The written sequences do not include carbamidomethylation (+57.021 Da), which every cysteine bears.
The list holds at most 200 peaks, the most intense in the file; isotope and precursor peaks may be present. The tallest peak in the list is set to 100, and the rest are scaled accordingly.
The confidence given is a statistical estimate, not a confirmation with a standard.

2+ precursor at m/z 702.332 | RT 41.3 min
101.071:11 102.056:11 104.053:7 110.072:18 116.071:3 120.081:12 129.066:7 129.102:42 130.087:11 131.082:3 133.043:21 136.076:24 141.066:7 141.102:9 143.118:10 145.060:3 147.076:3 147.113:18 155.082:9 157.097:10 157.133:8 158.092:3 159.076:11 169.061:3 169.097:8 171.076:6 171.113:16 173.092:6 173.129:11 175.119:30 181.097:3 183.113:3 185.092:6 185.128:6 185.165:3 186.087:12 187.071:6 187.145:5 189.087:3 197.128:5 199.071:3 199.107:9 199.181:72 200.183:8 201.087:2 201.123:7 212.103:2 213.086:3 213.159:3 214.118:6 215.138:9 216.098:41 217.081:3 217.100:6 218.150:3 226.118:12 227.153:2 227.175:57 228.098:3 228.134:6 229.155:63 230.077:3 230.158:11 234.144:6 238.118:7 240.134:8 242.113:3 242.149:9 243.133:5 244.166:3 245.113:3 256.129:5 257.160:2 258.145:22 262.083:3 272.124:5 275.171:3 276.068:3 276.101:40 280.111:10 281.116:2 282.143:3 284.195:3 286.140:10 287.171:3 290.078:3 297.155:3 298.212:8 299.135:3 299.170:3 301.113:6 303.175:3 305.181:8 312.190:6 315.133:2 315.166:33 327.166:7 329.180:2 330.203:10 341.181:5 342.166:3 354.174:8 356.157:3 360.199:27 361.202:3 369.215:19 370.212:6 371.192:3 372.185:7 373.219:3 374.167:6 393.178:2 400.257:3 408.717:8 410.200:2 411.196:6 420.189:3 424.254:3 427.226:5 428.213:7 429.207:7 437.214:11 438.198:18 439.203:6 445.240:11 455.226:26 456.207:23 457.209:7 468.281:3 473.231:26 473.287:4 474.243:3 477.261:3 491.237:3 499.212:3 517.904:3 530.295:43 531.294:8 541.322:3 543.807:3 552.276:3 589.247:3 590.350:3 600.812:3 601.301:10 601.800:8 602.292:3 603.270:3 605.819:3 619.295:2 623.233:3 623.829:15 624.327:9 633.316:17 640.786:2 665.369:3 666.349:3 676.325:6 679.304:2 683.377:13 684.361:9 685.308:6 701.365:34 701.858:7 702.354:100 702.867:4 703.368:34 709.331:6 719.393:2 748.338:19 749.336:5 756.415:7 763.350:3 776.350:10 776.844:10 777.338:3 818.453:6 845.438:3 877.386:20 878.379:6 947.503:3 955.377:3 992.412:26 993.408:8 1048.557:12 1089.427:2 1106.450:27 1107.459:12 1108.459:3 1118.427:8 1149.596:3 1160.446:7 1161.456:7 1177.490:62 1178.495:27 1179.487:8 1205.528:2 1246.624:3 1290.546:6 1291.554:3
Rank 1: ILANDEDCIGQR 0.99
Mods: only the fixed ones
Elemental formula: C56H94N18O22S
Intensity explained: 26%
Backbone bonds with an ion: 10 of 11
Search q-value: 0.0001
Protein match: Kinase, NEK (GL50803_00112518, A8B9W0)
Location: 398-409
Organism: Giardia intestinalis
Observed mass: 1402.649 Da
Stretches of unproven order: none
Fragment ions: a(2) 199.18, y(10) 1177.49, b(2) 227.18, y(1) 175.12, y(9) 1106.45, y(10) M+1 1178.50, y(3) 360.20, y(8) 992.41, C(cam) immonium 133.04, y(7) 877.39, y(6) 748.34, y(5) 633.32, y(9) M+1 1107.46, Q immonium 101.07, E immonium 102.06, y(8) M+1 993.41, b(3) 298.21, a(2) M+1 200.18, y(10)-NH3 1160.45, y(10)-NH3 M+1 1161.46, int AND 301.11, y(6) M+1 749.34, y(4) 473.29, y(1)-NH3 158.09, y(2) 303.18, int LAN 299.17, y(9) M+2 1108.46, y(3) M+1 361.20, y(10)++ 589.25, y(9)-NH3 1089.43

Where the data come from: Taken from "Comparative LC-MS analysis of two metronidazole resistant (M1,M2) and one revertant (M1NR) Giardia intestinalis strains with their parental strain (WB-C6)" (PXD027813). The sample was taken from Giardia lamblia ATCC 50803. Recorded for this sample: material: trophozoite cells; medium: TYI-S-33; strain: WB-C6; genotype: parental, metronidazole sensitive. Peptides were produced with trypsin as the protease. Fragmentation was carried out by HCD, with Q Exactive Plus as the instrument.